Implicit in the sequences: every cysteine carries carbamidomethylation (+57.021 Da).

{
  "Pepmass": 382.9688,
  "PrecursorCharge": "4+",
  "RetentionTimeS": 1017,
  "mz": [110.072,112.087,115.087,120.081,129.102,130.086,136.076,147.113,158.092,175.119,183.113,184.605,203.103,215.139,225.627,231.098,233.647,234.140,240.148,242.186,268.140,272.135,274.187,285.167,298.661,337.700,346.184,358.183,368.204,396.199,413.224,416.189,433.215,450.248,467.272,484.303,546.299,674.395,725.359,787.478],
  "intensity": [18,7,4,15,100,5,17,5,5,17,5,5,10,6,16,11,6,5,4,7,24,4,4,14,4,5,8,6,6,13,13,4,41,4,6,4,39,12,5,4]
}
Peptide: QRQVTELKLSGNR, near certain, 99%
Calculated monoisotopic mass: 1527.8481 Da | Precursor mass error: -1.3 ppm | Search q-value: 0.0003 | Residues whose order the peaks leave open: Q1-R2, V4-E6, G11-N12
Assignments: 112.087 = immonium R-17, 158.092 = y1-17, 175.119 = y1, 203.103 = int(TE-28), 231.098 = int(TE), 242.186 = int(LK), 268.140 = b2-17, 272.135 = y2-17, 285.167 = b2, 298.661 = b5-17(2+), 337.700 = y6(2+), 346.184 = y3, 396.199 = b3-17, 413.224 = b3, 416.189 = y4-17, 433.215 = y4, 450.248 = y8-17(2+), 546.299 = y5, 674.395 = y6, 725.359 = b6-17, 787.478 = y7

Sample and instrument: enzyme=trypsin. Precursor fragmentation: HCD.